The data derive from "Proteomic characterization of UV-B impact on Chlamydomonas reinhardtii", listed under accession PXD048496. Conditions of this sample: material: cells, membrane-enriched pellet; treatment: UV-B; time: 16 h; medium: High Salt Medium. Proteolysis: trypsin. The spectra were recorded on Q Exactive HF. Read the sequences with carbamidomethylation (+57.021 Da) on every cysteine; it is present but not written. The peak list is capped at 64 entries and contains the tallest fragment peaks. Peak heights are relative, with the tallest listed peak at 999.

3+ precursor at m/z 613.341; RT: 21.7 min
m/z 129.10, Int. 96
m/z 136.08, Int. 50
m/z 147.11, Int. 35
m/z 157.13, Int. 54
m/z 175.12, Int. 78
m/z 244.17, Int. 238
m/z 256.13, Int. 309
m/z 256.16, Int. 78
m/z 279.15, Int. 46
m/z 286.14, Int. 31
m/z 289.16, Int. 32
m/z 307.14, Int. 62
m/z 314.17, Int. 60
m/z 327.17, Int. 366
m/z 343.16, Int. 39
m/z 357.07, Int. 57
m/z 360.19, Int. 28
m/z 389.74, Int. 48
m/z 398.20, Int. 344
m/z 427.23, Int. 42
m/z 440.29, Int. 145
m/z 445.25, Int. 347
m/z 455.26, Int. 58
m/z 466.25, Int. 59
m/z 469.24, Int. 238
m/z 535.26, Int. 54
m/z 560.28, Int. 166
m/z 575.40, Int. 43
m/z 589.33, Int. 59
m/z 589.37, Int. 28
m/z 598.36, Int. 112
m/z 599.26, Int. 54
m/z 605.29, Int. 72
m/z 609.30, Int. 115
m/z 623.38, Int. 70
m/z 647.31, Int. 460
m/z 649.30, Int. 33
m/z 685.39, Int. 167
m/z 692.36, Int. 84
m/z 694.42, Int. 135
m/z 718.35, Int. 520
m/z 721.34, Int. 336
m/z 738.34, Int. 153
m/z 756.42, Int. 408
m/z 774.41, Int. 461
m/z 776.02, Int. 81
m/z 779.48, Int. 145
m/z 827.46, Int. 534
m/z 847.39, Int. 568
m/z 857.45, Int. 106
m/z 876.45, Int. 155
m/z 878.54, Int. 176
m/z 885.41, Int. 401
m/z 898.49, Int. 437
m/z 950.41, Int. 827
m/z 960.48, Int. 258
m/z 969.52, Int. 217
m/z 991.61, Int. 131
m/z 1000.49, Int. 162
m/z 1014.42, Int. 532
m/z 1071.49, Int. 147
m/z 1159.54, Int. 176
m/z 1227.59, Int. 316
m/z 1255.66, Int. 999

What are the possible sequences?
LAAAGAKPVVLEASDGVGGR
Posterior probability: 99%

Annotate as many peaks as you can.
157.13 is a2 | 175.12 is y1 | 256.16 is b3 | 289.16 is y3 | 314.17 is LEA internal | 445.25 is y5 | 455.26 is b6 | 560.28 is y6 | 647.31 is y7 | 718.35 is y8 | 756.42 is y16++ | 779.48 is b9 | 827.46 is y18++ | 847.39 is y9 | 878.54 is b10 | 960.48 is y10 | 991.61 is b11 | 1255.66 is y13

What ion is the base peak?
m/z 1255.66 corresponds to y13, i.e. the last 13 residues (PVVLEASDGVGGR), charge 1+.

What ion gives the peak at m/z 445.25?
At m/z 445.25 the ion is y5, which denotes the last 5 residues (GVGGR), charge 1+.

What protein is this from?
Amine oxidase domain-containing protein (CHLRE_12g560900v5, A0A2K3D5G7), residues 69 to 88.

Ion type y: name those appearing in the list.
y1, y3, y5, y6, y7, y8, y9, y10, y13, y16 and y18.